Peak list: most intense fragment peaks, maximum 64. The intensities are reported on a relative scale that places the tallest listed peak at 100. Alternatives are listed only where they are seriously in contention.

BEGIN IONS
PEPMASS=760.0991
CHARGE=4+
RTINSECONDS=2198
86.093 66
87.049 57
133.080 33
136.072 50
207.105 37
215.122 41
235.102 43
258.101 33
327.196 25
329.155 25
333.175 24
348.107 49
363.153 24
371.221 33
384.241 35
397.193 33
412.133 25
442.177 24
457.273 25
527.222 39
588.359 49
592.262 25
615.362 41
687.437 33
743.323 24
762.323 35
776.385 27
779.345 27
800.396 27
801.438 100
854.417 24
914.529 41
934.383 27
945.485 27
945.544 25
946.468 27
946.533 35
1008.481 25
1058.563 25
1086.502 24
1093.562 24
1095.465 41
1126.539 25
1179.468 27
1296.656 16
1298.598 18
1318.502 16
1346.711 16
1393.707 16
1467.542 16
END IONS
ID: M[+15.9949]KDENQNPLTNHTAGSVYC[+57.0215]FVLGNGVR (confidence 0.60)
Identified fragments: y6 at 615.362; b6 at 762.323; y15(2+) at 800.396; b9 at 1086.502

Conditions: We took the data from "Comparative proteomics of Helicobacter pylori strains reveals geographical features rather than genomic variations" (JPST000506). Recorded for this sample: organism: Helicobacter pylori. Enzymatic digestion was performed using trypsin.